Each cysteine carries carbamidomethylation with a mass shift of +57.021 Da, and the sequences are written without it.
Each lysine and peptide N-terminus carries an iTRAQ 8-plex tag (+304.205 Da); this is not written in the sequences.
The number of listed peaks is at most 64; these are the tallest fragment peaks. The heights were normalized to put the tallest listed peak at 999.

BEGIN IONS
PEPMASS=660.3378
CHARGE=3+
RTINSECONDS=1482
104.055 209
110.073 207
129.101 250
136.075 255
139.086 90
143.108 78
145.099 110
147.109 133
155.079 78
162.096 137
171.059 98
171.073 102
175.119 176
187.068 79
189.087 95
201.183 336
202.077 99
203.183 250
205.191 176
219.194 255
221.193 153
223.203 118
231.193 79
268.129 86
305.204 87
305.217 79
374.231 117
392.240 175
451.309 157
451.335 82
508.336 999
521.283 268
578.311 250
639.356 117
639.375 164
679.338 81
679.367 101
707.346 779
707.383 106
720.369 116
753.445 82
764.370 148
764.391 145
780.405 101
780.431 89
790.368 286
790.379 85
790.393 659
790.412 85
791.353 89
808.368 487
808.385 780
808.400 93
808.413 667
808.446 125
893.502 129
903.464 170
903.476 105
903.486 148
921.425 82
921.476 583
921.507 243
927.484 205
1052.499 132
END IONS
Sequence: SEGETIMSSNMGK
Probability: 0.99
Molecular formula: C67[13C]14H139N21[15N]2O29S2 | Calculated mass: 1977.9961 Da | Intensity explained: 36% | Bonds covered: 10 of 12 | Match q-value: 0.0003 | Source protein: Coatomer subunit delta (ARCN1, A0ABI8ACA0) | Location: 221-233 | Organism: Felis catus | Precursor neutral mass: 1977.992 Da
Annotated peaks:
508.336 → y2
707.346 → b4
790.393 → b5-H2O
921.476 → b6
521.283 → b2
578.311 → b3
104.055 → imm. M
927.484 → y6
392.240 → b1
639.375 → y3
451.309 → y1
903.476 → b6-H2O
808.400 → b5

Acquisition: Sample origin: Felis catus. Proteins were digested with trypsin. MS/MS acquired on TripleTOF 5600.